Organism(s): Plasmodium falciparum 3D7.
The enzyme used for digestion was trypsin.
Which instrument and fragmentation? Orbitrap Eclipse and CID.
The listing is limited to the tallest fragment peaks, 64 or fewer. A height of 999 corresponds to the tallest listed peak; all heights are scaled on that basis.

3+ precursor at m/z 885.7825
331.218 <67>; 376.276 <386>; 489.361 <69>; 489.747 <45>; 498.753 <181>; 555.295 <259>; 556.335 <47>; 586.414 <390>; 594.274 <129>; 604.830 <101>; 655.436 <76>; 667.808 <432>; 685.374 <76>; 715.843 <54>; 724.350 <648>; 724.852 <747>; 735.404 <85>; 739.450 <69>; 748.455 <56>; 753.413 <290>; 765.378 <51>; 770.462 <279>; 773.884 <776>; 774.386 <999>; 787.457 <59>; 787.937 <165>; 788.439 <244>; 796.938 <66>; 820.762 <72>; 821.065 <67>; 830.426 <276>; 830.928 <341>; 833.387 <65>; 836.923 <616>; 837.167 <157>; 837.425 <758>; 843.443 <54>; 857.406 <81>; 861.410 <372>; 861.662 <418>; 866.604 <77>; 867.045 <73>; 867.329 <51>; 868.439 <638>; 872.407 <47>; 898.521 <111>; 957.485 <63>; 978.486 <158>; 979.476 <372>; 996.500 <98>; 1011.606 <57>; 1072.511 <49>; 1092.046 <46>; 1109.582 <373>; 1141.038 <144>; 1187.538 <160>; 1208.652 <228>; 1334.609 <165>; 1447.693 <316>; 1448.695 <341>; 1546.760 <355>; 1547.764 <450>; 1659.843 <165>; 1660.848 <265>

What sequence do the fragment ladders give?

Precursor m/z 885.7825, charge 3+, neutral mass 2654.326 Da.

The y ions, taken from the C-terminus, build up from water plus a proton (19.018):
y1 376.276: +357.258 = K(+229.16)
y2 489.361: +113.085 = L/I
y3 586.414: +97.053 = P
y4 753.413: +166.999 = S(+79.97)
y5 868.439: +115.026 = D
y6 996.500: +128.061 = Q
y7 1109.582: +113.082 = L/I
y8 1208.652: +99.070 = V
Last y -> MH+ (whole peptide): 1446.68 = residues left unassigned

b ladder from the N-terminus, baseline proton = 1.007:
b1 331.218: +330.211 = T with the terminal +229.16
b3 556.335: +225.117 = a gap, perhaps P + Q
b4 685.374: +129.039 = E
b 957.485: +272.111 = residues left unassigned
b 1072.511: +115.026 = D
b 1187.538: +115.027 = D
b 1334.609: +147.071 = F
b 1447.693: +113.084 = L/I
b 1546.760: +99.067 = V
b 1659.843: +113.083 = L/I

Reading, N- to C-terminus: (+229.16)-T[225.117]E[272.111]DDFLVLQDS(+79.97)PLK(+229.16) (unresolved stretches are given as masses). L stands for leucine or isoleucine, which have the same mass.

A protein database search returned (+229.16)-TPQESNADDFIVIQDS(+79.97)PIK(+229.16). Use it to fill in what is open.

PQ weighs 225.111, for the gap of 225.117.
SNA weighs 272.112, for the gap of 272.111.
The peptide's calculated mass is 2654.325 Da.

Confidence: 99%
Ion assignments: 331.218 [b1]; 376.276 [y1]; 489.361 [y2]; 489.747 [y6-H2O(2+)]; 498.753 [y6(2+)]; 555.295 [y7(2+)]; 556.335 [b3]; 586.414 [y3]; 604.830 [y8(2+)]; 655.436 [y4-H3PO4]; 685.374 [b4]; 735.404 [y4-H2O]; 753.413 [y4]; 770.462 [y5-H3PO4]; 868.439 [y5]; 898.521 [y6-H3PO4]; 957.485 [b7]; 978.486 [y6-H2O]; 979.476 [y6-NH3]; 996.500 [y6]; 1011.606 [y7-H3PO4]; 1072.511 [b8]; 1109.582 [y7]; 1187.538 [b9]; 1208.652 [y8]; 1334.609 [b10]; 1447.693 [b11]; 1448.695 [b11 iso1]; 1546.760 [b12]; 1547.764 [b12 iso1]; 1659.843 [b13]; 1660.848 [b13 iso1]